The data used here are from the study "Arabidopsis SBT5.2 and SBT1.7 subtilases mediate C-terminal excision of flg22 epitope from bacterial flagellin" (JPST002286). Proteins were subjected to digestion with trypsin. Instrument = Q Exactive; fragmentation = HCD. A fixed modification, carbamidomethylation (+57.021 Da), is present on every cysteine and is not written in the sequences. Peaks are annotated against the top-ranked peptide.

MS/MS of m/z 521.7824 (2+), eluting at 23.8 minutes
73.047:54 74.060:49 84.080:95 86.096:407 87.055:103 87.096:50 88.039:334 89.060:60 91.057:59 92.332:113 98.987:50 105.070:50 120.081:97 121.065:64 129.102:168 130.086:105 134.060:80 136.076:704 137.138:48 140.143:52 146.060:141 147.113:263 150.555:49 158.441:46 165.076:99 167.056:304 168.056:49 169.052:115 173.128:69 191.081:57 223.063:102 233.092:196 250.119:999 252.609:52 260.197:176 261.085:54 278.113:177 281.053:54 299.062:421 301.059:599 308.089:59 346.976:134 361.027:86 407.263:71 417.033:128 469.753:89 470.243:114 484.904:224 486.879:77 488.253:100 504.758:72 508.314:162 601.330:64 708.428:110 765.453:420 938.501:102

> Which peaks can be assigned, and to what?
y1+: 147.11
y2+: 260.20
y3+: 407.26
y4+: 508.31
y6+: 708.43
y7+: 765.45
b2+: 278.11
y1-H2O+: 129.10
y1-NH3+: 130.09
b2-NH3+: 261.09
a1+: 87.06
a2+: 250.12
imm T: 74.06
imm K-NH3: 84.08
imm L/I: 86.10
imm F: 120.08
imm Y: 136.08

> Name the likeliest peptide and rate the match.
NYGSLTFLK
Estimated probability: 99%
Also possible: none

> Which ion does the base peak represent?
At m/z 250.119: a2+, corresponding to the first 2 residues (NY), charge 1+, minus CO.

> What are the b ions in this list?
b2.